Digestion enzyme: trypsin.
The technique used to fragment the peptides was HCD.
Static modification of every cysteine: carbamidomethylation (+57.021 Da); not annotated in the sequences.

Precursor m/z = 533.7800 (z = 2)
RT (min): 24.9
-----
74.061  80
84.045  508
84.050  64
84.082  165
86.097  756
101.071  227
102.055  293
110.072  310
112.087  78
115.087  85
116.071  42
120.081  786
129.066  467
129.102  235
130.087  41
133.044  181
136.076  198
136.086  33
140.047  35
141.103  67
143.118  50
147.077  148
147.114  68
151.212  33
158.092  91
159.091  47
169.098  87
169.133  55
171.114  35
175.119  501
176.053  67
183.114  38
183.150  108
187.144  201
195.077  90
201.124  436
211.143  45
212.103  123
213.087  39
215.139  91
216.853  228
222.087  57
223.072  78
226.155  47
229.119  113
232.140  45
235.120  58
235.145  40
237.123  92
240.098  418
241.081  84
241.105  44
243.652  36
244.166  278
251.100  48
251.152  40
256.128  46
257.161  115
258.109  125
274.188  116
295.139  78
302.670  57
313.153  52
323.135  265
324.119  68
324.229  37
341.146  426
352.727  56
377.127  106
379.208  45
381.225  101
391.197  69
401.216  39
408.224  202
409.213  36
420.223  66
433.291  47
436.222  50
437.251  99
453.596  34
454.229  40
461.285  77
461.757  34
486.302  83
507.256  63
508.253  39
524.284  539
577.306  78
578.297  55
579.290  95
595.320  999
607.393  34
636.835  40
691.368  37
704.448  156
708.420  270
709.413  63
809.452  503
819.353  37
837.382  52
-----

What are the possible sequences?
EQTLASYVR
Confidence: 99%
Close rivals: none found

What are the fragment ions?
m/z 74.061: immonium T
m/z 84.045: immonium E-H2O
m/z 86.097: immonium L/I
m/z 101.071: immonium Q
m/z 102.055: a1
m/z 112.087: immonium R-NH3
m/z 136.076: immonium Y
m/z 158.092: y1-NH3
m/z 175.119: y1
m/z 240.098: b2-H2O
m/z 241.081: b2-NH3
m/z 257.161: y2-NH3
m/z 258.109: b2
m/z 274.188: y2
m/z 341.146: b3-H2O
m/z 420.223: y3-NH3
m/z 437.251: y3
m/z 454.229: b4-H2O
m/z 507.256: y4-NH3
m/z 524.284: y4
m/z 577.306: y5-H2O
m/z 578.297: y5-NH3
m/z 595.320: y5
m/z 809.452: y7